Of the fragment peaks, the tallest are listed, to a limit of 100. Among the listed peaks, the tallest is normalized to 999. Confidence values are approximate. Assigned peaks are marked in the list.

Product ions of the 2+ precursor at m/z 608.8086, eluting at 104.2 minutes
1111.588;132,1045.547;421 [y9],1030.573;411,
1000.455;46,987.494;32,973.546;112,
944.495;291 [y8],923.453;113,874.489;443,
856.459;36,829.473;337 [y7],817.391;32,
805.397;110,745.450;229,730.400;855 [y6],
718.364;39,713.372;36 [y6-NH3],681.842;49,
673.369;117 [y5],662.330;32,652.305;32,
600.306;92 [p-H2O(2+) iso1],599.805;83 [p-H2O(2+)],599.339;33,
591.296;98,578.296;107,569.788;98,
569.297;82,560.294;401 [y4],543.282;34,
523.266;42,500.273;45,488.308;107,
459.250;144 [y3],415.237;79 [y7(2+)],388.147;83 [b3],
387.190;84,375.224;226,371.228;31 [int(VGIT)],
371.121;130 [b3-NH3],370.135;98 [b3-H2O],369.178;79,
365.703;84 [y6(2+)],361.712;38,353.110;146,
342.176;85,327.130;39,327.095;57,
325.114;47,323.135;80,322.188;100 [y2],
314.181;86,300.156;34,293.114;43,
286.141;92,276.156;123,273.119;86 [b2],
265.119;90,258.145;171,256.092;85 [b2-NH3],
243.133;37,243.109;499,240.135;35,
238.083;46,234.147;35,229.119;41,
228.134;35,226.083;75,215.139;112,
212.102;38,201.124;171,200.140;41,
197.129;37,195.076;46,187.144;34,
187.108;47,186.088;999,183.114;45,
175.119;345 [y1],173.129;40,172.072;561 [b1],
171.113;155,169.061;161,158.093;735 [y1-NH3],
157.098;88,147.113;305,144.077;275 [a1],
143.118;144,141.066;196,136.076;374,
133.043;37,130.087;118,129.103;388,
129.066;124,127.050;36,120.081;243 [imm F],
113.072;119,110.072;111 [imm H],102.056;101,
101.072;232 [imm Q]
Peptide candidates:
1) (+43.01)-QTDVGITHFR - almost certain, 99%
Modifications: carbamylation on the N-terminus
Chemical formula: C52H81N17O17
Matched intensity: 41%
Bond coverage: 9 of 9
Source protein: Pre-mRNA-processing-splicing factor 8 (PRPF8, Q6P2Q9)
Residues: 1345-1354
Protein's organism: Homo sapiens
Neutral mass: 1215.603 Da

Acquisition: The sample was prepared from Homo sapiens. The sample: material: cell line; strain: IGROV1CP. Enzyme: trypsin. Ions fragmented via HCD.